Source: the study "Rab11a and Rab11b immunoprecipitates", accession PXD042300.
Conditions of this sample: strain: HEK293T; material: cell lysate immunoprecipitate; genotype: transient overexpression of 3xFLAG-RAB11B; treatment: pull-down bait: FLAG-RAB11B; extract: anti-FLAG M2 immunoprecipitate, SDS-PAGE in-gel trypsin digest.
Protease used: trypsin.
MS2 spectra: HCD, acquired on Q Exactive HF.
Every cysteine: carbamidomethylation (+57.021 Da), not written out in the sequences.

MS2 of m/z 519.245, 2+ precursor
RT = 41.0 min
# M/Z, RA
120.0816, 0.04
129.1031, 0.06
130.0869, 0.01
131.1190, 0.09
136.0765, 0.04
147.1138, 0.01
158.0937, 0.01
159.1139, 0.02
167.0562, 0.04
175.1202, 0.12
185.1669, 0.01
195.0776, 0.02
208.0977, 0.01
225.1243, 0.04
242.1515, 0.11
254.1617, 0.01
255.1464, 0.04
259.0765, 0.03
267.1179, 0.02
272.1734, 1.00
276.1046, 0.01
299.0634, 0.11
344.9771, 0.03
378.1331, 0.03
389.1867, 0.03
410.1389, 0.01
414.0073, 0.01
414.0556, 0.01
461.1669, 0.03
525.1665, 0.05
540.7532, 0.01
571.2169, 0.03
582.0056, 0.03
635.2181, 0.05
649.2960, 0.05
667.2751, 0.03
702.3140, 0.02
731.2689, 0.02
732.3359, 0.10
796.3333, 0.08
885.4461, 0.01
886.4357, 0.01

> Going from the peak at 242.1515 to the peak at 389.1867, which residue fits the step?
Subtraction gives 147.0352, which matches the residue mass of methionine (M) with oxidation (147.0354).

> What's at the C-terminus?
That is arginine (R).

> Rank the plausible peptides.
LQM[Oxidation]FDDPR (almost certain, 99%)

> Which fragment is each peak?
120.0816 is F immonium | 158.0937 is y1-NH3 | 175.1202 is y1 | 225.1243 is b2-NH3 | 242.1515 is b2 | 254.1617 is y2-H2O | 255.1464 is y2-NH3 | 272.1734 is y2 | 276.1046 is QM[Oxidation] internal | 378.1331 is FDD internal | 389.1867 is b3 | 410.1389 is M[Oxidation]FD internal | 525.1665 is M[Oxidation]FDD internal | 649.2960 is y5 | 702.3140 is b6-CH4SO | 732.3359 is y6-CH4SO | 796.3333 is y6

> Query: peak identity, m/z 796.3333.
At m/z 796.3333 the ion is y6, which denotes the last 6 residues (MFDDPR), charge 1+.

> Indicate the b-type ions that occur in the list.
b2 and b3.